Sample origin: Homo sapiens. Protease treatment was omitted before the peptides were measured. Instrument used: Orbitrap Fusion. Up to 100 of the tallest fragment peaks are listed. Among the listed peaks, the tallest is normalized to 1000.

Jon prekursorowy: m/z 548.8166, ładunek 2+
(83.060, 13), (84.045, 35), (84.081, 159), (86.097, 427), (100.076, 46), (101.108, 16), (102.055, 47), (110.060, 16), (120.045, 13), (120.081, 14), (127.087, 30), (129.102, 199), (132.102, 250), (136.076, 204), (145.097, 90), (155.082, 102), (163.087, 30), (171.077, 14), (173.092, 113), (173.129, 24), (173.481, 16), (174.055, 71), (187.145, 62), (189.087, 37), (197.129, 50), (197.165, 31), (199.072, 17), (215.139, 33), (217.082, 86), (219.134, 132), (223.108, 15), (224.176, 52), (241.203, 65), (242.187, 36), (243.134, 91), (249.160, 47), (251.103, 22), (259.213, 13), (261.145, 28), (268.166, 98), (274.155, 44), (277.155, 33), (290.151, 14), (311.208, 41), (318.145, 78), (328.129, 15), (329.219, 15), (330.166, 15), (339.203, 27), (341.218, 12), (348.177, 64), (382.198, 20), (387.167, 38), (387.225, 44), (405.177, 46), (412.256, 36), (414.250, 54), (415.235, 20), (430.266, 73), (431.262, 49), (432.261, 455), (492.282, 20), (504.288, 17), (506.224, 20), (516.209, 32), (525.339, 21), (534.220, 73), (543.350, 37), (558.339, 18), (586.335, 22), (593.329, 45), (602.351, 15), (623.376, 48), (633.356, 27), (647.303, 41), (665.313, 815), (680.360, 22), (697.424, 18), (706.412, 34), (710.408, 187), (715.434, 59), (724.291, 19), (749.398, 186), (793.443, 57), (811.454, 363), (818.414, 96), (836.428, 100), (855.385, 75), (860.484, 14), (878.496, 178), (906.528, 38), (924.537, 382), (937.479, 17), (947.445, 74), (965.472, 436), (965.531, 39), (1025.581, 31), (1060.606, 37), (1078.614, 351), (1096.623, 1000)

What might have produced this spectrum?
ATLTSKLYSL, 99%

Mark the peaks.
* 1096.623 = parent
* 86.097 = immonium L/I
* 924.537 = y8
* 811.454 = y7
* 132.102 = y1
* 136.076 = immonium Y
* 710.408 = y6
* 878.496 = b8
* 84.081 = immonium K-NH3
* 219.134 = y2
* 173.092 = b2
* 155.082 = b2-H2O
* 268.166 = b3-H2O
* 145.097 = a2
* 430.266 = int(LTSK)
* 715.434 = b7
* 793.443 = y7-H2O
* 623.376 = y5
* 387.225 = b4
* 311.208 = int(SKL-H2O)
* 965.531 = b9
* 906.528 = y8-H2O
* 1025.581 = y9
* 382.198 = y3
* 492.282 = int(SKLY)
* 697.424 = b7-H2O
* 504.288 = y9-H2O(2+)
* 101.108 = immonium K
* 602.351 = b6
* 329.219 = int(SKL)
* 860.484 = b8-H2O

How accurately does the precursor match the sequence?
The deviation from the calculated m/z of 548.8161 is +1.0 ppm.

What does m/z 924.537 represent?
It is y8 at m/z 924.537: the last 8 residues (LTSKLYSL), charge 1+.

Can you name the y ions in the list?
y1, y2, y3, y5, y6, y7, y8 and y9.